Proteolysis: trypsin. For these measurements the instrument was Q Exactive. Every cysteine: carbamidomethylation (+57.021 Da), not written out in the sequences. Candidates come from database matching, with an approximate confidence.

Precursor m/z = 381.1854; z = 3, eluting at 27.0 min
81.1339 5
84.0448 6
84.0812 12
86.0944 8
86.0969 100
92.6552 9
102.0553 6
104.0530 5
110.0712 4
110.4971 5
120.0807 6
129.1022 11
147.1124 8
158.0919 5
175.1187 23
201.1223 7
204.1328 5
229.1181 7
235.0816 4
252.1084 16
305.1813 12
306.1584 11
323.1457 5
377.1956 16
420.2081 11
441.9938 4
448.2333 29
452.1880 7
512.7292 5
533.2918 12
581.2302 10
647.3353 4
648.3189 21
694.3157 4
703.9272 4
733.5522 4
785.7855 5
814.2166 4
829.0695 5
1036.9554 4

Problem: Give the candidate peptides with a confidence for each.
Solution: NHAEELAAMR 0.99

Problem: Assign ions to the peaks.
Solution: 86.10 [imm(L/I)], 448.23 [y4], 175.12 [y1], 252.11 [b2], 377.20 [y3], 306.16 [y2], 581.23 [b5], 452.19 [b4], 84.04 [imm(E-H2O)], 102.06 [imm(E)], 158.09 [y1-NH3], 104.05 [imm(M)], 323.15 [b3], 694.32 [b6], 235.08 [b2-NH3], 110.07 [imm(H)]

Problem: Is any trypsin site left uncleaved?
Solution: No.

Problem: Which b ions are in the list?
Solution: b2, b3, b4, b5 and b6.